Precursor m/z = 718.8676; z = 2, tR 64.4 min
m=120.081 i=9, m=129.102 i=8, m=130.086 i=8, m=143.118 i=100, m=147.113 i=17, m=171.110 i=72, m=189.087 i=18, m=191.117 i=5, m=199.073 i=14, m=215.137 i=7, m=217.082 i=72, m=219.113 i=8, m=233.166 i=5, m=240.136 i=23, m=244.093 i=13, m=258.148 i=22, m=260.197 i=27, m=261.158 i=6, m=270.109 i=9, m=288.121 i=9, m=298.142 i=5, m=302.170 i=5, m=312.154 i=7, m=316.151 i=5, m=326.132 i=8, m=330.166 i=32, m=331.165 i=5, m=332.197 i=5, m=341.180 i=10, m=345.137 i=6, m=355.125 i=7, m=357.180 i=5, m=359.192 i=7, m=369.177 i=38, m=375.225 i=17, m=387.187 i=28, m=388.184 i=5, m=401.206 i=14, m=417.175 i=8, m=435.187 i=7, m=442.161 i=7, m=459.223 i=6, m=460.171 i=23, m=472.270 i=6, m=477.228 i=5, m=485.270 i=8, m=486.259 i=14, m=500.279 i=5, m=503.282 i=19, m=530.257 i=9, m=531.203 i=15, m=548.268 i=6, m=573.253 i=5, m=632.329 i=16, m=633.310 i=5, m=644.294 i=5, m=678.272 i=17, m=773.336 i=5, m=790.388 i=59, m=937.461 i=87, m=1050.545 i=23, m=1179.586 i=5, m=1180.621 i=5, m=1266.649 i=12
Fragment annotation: y1+ 147.11 | y2+ 260.20 | y3+ 375.23 | y4+ 503.28 | y5+ 632.33 | y7+ 790.39 | y8+ 937.46 | y9+ 1050.55 | y10+ 1179.59 | b2+ 171.11 | b3+ 258.15 | b4+ 387.19 | b5+ 500.28 | y1-H2O+ 129.10 | y1-NH3+ 130.09 | y4-H2O+ 485.27 | y4-NH3+ 486.26 | b3-H2O+ 240.14 | b4-H2O+ 369.18 | a2+ 143.12 | a4+ 359.19 | internal SE-CO 189.09 | internal FA-CO 191.12 | internal SE-H2O 199.07 | internal SE 217.08 | internal FA 219.11 | internal IF-CO 233.17 | internal QD 244.09 | internal IF 261.16 | internal ASE-H2O 270.11 | internal ASE 288.12 | internal VSE-H2O 298.14 | internal SEI-H2O 312.15 | internal VSE 316.15 | internal SEI 330.17 | internal IFA 332.20 | internal FASE 435.19 | immonium F 120.08
Call: AVSEIFASEQDIK 0.99
PTMs: none; Chemical formula: C63H101N15O23; Theoretical neutral mass: 1435.7195 Da; Precursor error: +0.8 ppm; Backbone bonds with an ion: 10 of 12; Protein: UDP-glucose 4-epimerase (cap4J, A0A0H2UNF8); Protein positions: 245-257; Neutral mass: 1435.721 Da

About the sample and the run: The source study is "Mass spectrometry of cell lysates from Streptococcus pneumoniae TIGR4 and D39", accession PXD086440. The study's record names Streptococcus pneumoniae TIGR4 and Streptococcus pneumoniae D39. The sample: strain: TIGR4; genotype: wild type; material: cell lysate; extract: size-exclusion fractions 4-5, >10 kDa, SDS-PAGE band. The sample was digested using trypsin. Instrument of acquisition: Q Exactive HF.